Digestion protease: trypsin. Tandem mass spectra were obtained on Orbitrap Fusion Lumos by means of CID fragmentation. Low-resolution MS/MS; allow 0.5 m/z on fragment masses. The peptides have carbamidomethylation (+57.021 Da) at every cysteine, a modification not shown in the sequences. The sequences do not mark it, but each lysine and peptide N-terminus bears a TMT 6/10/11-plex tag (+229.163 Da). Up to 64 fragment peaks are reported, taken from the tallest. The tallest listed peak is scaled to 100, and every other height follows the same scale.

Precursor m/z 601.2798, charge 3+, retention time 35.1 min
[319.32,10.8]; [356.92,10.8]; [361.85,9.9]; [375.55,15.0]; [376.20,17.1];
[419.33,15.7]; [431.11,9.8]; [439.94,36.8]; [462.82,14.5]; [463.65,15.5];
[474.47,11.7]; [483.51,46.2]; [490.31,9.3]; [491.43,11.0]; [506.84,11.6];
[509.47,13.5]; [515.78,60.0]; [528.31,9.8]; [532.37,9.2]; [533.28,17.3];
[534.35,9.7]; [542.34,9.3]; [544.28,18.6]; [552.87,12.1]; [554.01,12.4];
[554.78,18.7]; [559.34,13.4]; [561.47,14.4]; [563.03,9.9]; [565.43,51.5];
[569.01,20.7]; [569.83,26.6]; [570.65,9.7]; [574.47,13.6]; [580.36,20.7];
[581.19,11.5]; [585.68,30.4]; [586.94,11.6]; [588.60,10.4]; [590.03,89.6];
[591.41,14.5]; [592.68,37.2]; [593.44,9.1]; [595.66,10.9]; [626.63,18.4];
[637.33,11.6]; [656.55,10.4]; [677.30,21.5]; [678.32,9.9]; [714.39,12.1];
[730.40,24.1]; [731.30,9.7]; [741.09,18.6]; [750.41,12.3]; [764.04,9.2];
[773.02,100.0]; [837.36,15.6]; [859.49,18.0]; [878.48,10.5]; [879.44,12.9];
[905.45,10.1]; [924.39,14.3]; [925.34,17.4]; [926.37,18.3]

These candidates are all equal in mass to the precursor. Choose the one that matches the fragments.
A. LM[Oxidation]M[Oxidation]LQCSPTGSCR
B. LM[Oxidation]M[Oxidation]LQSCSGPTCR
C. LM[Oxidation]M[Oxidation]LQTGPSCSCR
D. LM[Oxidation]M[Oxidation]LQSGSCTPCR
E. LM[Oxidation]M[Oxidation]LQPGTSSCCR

Pick B, LM[Oxidation]M[Oxidation]LQSCSGPTCR. b and y ions matched to peaks: 11 for A, 13 for B, 8 for C, 11 for D and 8 for E.

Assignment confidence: 0.99
Ions assigned:
590.03 → y5
483.51 → b6++
439.94 → b5++
730.40 → y12++
677.30 → y6
533.28 → y4
419.33 → y7++
837.36 → y7
462.82 → y8++
924.39 → y8
750.41 → b4
637.33 → b3
878.48 → b5
678.32 → y6 isotope
490.31 → b2